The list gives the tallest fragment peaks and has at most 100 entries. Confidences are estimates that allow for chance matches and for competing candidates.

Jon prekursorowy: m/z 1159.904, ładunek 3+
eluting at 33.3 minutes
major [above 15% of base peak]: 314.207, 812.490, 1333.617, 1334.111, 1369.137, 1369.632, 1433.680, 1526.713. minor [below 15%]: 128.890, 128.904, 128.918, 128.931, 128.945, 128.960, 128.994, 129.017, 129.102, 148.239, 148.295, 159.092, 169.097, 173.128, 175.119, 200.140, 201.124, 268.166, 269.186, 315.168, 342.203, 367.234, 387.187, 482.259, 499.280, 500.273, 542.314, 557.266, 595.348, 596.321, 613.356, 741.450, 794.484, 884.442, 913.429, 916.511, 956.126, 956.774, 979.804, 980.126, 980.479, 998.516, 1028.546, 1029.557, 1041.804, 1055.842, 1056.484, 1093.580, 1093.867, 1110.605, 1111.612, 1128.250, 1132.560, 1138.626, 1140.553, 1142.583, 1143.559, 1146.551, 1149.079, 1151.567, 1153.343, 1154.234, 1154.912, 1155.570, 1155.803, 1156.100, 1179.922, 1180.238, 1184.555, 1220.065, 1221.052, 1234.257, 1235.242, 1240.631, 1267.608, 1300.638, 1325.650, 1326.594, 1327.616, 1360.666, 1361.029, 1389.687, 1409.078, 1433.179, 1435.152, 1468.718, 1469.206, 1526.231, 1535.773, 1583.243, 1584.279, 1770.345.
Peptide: SIIIDAKAPMASYLNAGQTENPEERSQWMAR (confidence 0.90)
Modifications: none; Formula: C149H237N43O49S2; Monoisotopic mass: 3476.6817 Da; Bond coverage: 10 of 30; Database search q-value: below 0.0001; Protein's organism: Akkermansia muciniphila; Observed mass: 3476.690 Da; Residues the ladder does not order: S1-I2, P9-A11, S12-P22, E23-A30
What each peak is:
m/z 159.092: immonium W
m/z 173.128: a2
m/z 175.119: y1
m/z 201.124: b2
m/z 314.207: b3
m/z 315.168: DAK internal
m/z 342.203: IID internal
m/z 542.314: b5
m/z 595.348: b6-H2O
m/z 613.356: b6
m/z 741.450: b7
m/z 794.484: b8-H2O
m/z 812.490: b8
m/z 1111.612: b11
m/z 1143.559: b22 2+
m/z 1154.234: precursor-NH3 3+
m/z 1333.617: y23 2+
m/z 1334.111: y23 2+ isotope
m/z 1369.137: y24 2+
m/z 1369.632: y24 2+ isotope
m/z 1433.179: y25 2+
m/z 1468.718: y26 2+
m/z 1526.231: y27 2+

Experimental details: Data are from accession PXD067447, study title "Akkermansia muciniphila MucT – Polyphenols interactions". In terms of species, the sample is from Akkermansia muciniphila ATCC BAA-835. The sample: strain: MucT (ATCC BAA-835); material: cells; medium: basal medium; treatment: vehicle control; time: 21 h. Enzyme used for proteolysis: trypsin. Which instrument and fragmentation? Orbitrap Exploris 480 and HCD.